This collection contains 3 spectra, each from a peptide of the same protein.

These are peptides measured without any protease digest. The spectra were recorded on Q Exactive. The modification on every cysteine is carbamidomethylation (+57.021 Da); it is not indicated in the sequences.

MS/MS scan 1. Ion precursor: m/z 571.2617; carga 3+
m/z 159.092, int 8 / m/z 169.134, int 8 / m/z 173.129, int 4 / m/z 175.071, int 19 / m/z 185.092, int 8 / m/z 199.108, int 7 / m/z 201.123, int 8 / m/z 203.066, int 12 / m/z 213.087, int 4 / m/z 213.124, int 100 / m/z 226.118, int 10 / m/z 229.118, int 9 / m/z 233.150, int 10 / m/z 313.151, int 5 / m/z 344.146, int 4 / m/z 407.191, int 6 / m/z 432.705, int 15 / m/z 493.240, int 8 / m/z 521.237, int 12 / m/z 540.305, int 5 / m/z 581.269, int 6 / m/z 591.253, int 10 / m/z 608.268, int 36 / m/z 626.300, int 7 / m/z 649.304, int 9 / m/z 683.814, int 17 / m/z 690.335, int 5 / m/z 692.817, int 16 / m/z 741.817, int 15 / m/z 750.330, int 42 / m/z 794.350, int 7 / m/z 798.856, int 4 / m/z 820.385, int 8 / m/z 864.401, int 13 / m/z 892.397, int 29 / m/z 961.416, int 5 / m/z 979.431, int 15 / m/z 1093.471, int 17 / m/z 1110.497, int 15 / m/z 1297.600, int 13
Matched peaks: 213.12 is y2 +PP, 820.39 is y7, 203.07 is b2 +DS, 892.40 is b7, 979.43 is b8 +S, 1093.47 is b9 +N, 692.82 is b11^2+ +KY, 750.33 is b12^2+ +D, 798.86 is b13^2+ +P, 591.25 is b5-H2O, 961.42 is b8-H2O, 683.81 is b11-H2O^2+, 741.82 is b12-NH3^2+, 175.07 is a2, 864.40 is a7, 185.09 is internal SP, 213.09 is internal DP, 407.19 is internal KYD, 493.24 is internal SNKY, 521.24 is internal NKYD, 159.09 is immonium W
Proposed sequence: DSYRSPWSNKYDPP (prob. 99%)

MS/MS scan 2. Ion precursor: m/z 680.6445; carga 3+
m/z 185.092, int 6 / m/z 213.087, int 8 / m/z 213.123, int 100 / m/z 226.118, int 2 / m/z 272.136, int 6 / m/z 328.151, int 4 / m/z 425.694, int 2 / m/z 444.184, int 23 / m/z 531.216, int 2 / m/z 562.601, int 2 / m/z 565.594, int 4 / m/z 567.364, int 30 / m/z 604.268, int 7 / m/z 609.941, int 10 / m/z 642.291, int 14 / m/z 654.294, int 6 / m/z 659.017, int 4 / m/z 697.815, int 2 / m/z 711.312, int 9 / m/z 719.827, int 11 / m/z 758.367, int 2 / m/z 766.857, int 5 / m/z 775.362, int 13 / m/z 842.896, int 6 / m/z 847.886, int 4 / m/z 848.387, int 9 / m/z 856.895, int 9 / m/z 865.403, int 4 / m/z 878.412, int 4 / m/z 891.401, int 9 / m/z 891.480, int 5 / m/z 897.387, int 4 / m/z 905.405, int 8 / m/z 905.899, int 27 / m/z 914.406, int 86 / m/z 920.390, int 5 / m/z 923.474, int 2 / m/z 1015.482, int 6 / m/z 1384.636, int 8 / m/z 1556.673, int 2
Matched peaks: 213.12 is y2 +PP, 328.15 is y3 +D, 272.14 is b2 +RD, 444.18 is b4 +GD, 531.22 is b5 +S, 425.69 is b7^2+ +YR, 654.29 is b11^2+, 711.31 is b12^2+ +N, 775.36 is b13^2+ +K, 856.90 is b14^2+ +Y, 914.41 is b15^2+ +D, 920.39 is b8-NH3, 847.89 is b14-H2O^2+, 848.39 is b14-NH3^2+, 905.41 is b15-H2O^2+, 905.90 is b15-NH3^2+, 185.09 is internal SP, 213.09 is internal DP
Proposed sequence: RDGDSYRSPWSNKYDPP (prob. 99%)

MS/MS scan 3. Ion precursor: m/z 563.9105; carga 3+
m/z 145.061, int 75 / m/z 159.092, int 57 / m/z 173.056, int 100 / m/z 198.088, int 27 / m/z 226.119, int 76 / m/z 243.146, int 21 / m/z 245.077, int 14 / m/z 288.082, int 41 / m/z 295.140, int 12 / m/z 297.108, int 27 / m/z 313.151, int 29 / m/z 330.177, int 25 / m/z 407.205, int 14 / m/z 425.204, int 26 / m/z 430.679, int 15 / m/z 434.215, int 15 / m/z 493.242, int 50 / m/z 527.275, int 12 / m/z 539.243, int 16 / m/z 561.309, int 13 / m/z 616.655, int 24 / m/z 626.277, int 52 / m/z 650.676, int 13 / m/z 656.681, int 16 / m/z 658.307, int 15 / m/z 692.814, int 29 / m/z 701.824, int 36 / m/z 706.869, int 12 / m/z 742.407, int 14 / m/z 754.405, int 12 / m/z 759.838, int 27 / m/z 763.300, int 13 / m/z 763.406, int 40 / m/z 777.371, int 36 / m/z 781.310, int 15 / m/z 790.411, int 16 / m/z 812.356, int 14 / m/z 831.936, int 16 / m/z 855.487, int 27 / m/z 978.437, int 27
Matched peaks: 297.11 is y2 +YD, 425.20 is y3 +K, 539.24 is y4 +N, 626.28 is y5 +S, 812.36 is y6 +W, 658.31 is y10^2+, 701.82 is y11^2+ +S, 173.06 is b2 +DG, 288.08 is b3 +D, 781.31 is b7, 978.44 is y8-H2O, 692.81 is y11-H2O^2+, 763.30 is b7-H2O, 430.68 is b8-H2O^2+, 145.06 is a2, 243.15 is internal NK, 330.18 is internal SNK, 407.21 is internal SYR, 493.24 is internal SNKY, 527.28 is internal RSPW, 159.09 is immonium W
Proposed sequence: DGDSYRSPWSNKYD (prob. 99%)

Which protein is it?
F-actin-capping protein subunit beta (Capzb, P47757, Mus musculus).

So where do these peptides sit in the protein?
RDGDSYRSPWSNKYDPP (66-82), DGDSYRSPWSNKYD (67-80), DSYRSPWSNKYDPP (69-82).

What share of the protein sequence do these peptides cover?
Out of 277 residues, 17; that is 6%.